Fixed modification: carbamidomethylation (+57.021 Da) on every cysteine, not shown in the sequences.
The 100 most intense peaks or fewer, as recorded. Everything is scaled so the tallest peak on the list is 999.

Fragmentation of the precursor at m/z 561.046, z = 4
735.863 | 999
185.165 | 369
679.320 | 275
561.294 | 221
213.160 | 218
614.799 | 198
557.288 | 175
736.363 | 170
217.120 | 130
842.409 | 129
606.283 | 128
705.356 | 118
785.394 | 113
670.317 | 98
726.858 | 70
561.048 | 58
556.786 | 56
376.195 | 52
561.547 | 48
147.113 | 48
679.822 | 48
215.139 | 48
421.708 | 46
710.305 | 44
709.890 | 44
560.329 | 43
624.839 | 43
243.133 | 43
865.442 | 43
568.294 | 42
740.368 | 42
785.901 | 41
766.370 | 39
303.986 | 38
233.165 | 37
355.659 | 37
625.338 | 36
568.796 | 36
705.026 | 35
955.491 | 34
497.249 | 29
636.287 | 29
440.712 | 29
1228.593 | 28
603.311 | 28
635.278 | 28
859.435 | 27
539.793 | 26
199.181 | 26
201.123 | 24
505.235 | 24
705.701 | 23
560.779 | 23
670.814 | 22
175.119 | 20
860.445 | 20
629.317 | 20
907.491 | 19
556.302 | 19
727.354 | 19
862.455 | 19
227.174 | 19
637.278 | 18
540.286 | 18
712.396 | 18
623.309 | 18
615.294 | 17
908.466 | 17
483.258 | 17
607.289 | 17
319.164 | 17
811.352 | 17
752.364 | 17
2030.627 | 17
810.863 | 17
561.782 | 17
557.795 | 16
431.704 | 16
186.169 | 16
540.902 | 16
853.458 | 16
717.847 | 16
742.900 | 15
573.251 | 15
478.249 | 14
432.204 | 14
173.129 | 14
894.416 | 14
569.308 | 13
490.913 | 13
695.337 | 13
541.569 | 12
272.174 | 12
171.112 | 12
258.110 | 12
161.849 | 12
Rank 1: KGEEEHLGILGPQLHANVGDK (fairly high)
Molecular formula: C97H157N29O32
Calculated mass: 2240.1549 Da
Backbone bonds with an ion: 13 of 20
Organism: Bos taurus
Matched peaks: y1 (147.113); y3 (319.164); b6^2 (355.659); b8-18^2 (431.704); b8-18^2 M+1 (432.204); b8^2 (440.712); b9^2 (497.249); y10^2 (539.793); prec-17^4 (556.786); prec^4 (561.048); y11^2 (568.294); y11^2 M+1 (568.796); b5 (573.251); y6 (603.311); y12^2 (624.839); y12^2 M+1 (625.338); y20^3 (705.026); y14^2 (709.890); b6 (710.305); y7 (740.368); b14-17^2 (742.900); y8 (853.458); y18-17^2 (955.491)

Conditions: The biological material was derived from Bos taurus. Experimental condition: material: hypothalamic arcuate nucleus. Enzyme: trypsin. The fragmentation method was HCD, and the measurements were made on Q Exactive HF.